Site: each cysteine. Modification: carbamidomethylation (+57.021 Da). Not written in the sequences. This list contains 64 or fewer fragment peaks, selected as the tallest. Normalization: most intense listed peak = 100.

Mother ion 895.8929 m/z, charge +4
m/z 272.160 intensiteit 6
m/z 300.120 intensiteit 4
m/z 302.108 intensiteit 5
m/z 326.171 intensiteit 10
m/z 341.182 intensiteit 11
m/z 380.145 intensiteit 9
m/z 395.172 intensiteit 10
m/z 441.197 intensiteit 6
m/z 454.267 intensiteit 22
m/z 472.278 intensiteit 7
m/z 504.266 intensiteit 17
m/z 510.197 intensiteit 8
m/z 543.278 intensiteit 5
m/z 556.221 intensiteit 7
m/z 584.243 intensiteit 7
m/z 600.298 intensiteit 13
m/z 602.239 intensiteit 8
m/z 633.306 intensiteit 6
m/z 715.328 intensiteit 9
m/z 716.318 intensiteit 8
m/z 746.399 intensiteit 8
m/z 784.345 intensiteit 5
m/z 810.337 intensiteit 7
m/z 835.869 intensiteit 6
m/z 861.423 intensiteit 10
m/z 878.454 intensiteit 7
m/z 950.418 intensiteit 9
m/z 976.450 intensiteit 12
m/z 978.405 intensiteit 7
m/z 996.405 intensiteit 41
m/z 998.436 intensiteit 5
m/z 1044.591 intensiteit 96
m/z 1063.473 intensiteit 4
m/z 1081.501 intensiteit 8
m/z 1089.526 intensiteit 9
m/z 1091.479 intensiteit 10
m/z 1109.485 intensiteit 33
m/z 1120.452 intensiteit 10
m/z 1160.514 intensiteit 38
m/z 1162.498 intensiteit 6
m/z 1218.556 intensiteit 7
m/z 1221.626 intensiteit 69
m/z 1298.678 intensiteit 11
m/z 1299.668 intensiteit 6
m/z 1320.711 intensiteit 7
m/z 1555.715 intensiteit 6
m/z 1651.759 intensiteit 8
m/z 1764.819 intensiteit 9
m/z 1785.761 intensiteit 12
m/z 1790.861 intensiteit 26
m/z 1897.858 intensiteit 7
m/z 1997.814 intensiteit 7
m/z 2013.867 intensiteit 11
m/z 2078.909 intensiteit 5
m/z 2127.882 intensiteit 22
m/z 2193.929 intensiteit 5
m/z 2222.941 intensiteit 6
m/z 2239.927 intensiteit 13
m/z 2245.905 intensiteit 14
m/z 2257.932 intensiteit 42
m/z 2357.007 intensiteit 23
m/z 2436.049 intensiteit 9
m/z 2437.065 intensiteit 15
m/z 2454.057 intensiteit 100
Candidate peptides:
* EPWDGKDGELPVEDDIDLSDVELDDLEKDEL with a calcium ion in place of two protons (+37.947 Da) (unlocalised) | about even
Precursor neutral mass: 3579.542 Da
Peak annotations:
m/z 272.160 intensiteit 6 "?"
m/z 300.120 intensiteit 4 "?"
m/z 302.108 intensiteit 5 "?"
m/z 326.171 intensiteit 10 "int(PVE)"
m/z 341.182 intensiteit 11 "?"
m/z 380.145 intensiteit 9 "?"
m/z 395.172 intensiteit 10 "b3-18"
m/z 441.197 intensiteit 6 "int(PVED)"
m/z 454.267 intensiteit 22 "?"
m/z 472.278 intensiteit 7 "?"
m/z 504.266 intensiteit 17 "y4"
m/z 510.197 intensiteit 8 "b4-18"
m/z 543.278 intensiteit 5 "?"
m/z 556.221 intensiteit 7 "int(PVEDD)"
m/z 584.243 intensiteit 7 "?"
m/z 600.298 intensiteit 13 "?"
m/z 602.239 intensiteit 8 "?"
m/z 633.306 intensiteit 6 "y5"
m/z 715.328 intensiteit 9 "?"
m/z 716.318 intensiteit 8 "?"
m/z 746.399 intensiteit 8 "y6"
m/z 784.345 intensiteit 5 "b14^2"
m/z 810.337 intensiteit 7 "b7-18"
m/z 835.869 intensiteit 6 "y14^2"
m/z 861.423 intensiteit 10 "y7"
m/z 878.454 intensiteit 7 "?"
m/z 950.418 intensiteit 9 "?"
m/z 976.450 intensiteit 12 "y8"
m/z 978.405 intensiteit 7 "?"
m/z 996.405 intensiteit 41 "b9-18"
m/z 998.436 intensiteit 5 "y17-18^2"
m/z 1044.591 intensiteit 96 "?"
m/z 1063.473 intensiteit 4 "?"
m/z 1081.501 intensiteit 8 "?"
m/z 1089.526 intensiteit 9 "y9"
m/z 1091.479 intensiteit 10 "?"
m/z 1109.485 intensiteit 33 "b10-18"
m/z 1120.452 intensiteit 10 "y19-18^2"
m/z 1160.514 intensiteit 38 "?"
m/z 1162.498 intensiteit 6 "?"
m/z 1218.556 intensiteit 7 "y10"
m/z 1221.626 intensiteit 69 "?"
m/z 1298.678 intensiteit 11 "?"
m/z 1299.668 intensiteit 6 "?"
m/z 1320.711 intensiteit 7 "?"
m/z 1555.715 intensiteit 6 "?"
m/z 1651.759 intensiteit 8 "?"
m/z 1764.819 intensiteit 9 "?"
m/z 1785.761 intensiteit 12 "y15"
m/z 1790.861 intensiteit 26 "?"
m/z 1897.858 intensiteit 7 "?"
m/z 1997.814 intensiteit 7 "?"
m/z 2013.867 intensiteit 11 "y17"
m/z 2078.909 intensiteit 5 "?"
m/z 2127.882 intensiteit 22 "?"
m/z 2193.929 intensiteit 5 "?"
m/z 2222.941 intensiteit 6 "?"
m/z 2239.927 intensiteit 13 "y19-18"
m/z 2245.905 intensiteit 14 "b20-18"
m/z 2257.932 intensiteit 42 "y19"
m/z 2357.007 intensiteit 23 "y20"
m/z 2436.049 intensiteit 9 "y21-18"
m/z 2437.065 intensiteit 15 "y21-17"
m/z 2454.057 intensiteit 100 "y21"

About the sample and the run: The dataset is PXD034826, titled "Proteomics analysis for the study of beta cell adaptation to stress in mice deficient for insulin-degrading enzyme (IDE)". The sample derives from Mus musculus. Peptides were generated by digestion with trypsin. The peptides were measured on timsTOF. The peak lists were processed by MaxQuant, which moves fragments of known charge to their 1+ m/z.